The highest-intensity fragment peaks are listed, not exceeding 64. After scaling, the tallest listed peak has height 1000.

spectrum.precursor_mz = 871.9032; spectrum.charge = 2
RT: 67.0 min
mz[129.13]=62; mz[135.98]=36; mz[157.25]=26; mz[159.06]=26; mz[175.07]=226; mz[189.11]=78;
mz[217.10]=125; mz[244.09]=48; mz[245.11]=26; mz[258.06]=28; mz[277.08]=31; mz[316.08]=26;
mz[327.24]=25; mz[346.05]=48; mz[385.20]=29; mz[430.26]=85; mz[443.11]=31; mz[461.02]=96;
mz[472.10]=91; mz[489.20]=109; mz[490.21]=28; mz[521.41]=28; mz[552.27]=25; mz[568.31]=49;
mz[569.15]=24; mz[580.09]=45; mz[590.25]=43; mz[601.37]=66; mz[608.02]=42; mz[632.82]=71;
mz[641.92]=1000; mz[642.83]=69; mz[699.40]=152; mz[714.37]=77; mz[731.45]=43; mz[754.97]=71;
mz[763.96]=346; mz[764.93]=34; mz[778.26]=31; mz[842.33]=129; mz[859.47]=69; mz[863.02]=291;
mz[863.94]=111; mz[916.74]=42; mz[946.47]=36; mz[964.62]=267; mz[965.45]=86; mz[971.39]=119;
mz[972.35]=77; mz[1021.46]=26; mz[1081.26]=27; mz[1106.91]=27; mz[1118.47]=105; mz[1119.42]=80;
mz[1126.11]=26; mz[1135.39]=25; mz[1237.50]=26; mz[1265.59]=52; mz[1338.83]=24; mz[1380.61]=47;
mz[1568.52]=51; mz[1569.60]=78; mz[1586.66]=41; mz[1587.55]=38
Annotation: y1+ +R at 175.07, y4+ +SAR at 489.20, y6+ +LE at 731.45, y7+ +Q at 859.47, y7++ at 430.26, y9+ +FE at 1135.39, y9++ at 568.31, y10++ +F at 641.92, y11++ +D at 699.40, y12++ +E at 763.96, b2+ +SE at 217.10, b3+ +E at 346.05, b4+ +D at 461.02, b5+ +F at 608.02, b13+ at 1568.52, y3-NH3+ at 385.20, y4-NH3+ at 472.10, y5-NH3+ at 601.37, y6-NH3+ at 714.37, y7-NH3+ at 842.33, y8-NH3+ at 971.39, y9-NH3+ at 1118.47, y10-NH3+ at 1265.59, y11-NH3+ at 1380.61, b4-H2O+ at 443.11, b5-H2O+ at 590.25, b10-NH3+ at 1237.50, a2+ at 189.11, a5+ at 580.09, precursor-H2O++ at 863.02, y4+ M+1 at 490.21, y8-NH3+ M+1 at 972.35, y9-NH3+ M+1 at 1119.42
Potential peptides:
1) SEEDFFEQLESARR	99%
Modifications: none | Mass error: +0.6 ppm | Bonds covered: 8 of 13 | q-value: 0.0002

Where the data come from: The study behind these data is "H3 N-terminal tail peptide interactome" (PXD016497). Derived from Xenopus laevis. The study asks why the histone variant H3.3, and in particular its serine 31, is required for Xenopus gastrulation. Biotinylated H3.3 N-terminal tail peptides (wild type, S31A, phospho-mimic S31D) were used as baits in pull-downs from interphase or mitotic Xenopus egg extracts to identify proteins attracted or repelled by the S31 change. Sample details: material: egg extract; extract: biotinylated H3.3 N-terminal tail peptide pull-down, streptavidin beads. The digesting enzyme was trypsin. Acquired on Orbitrap Fusion with HCD. Low-resolution MS/MS; allow 0.5 m/z on fragment masses.